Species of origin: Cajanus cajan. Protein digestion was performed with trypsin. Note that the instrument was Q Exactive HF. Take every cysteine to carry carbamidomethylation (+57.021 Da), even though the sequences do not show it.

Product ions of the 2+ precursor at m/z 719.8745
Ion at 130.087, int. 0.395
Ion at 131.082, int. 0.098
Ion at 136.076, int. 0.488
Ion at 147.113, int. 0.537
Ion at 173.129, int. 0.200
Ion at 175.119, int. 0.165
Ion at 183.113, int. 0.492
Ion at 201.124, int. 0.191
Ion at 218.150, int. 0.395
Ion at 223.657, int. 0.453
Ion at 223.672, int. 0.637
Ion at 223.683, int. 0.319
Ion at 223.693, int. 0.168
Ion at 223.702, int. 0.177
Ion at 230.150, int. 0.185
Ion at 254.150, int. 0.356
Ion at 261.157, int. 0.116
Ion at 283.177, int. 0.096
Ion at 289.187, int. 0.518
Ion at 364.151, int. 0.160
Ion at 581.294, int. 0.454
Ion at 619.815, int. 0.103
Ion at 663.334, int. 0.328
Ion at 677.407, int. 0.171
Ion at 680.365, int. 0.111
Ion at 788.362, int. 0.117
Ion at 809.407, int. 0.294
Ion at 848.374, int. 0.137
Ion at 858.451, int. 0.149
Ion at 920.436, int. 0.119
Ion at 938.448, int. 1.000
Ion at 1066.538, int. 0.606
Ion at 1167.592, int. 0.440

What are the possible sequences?
LSATKEEVYEAAK
Est. probability: 0.99

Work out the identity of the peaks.
- y1-NH3, 130.087
- Imm-Y, 136.076
- y1, 147.113
- a2, 173.129
- b2-H2O, 183.113
- b2, 201.124
- y2, 218.150
- int(TK), 230.150
- b3-H2O, 254.150
- y3, 289.187
- int(YEA), 364.151
- y5, 581.294
- y11²⁺, 619.815
- y12²⁺, 663.334
- y6, 680.365
- y7, 809.407
- b8, 858.451
- y8-H2O, 920.436
- y8, 938.448
- y9, 1066.538
- y10, 1167.592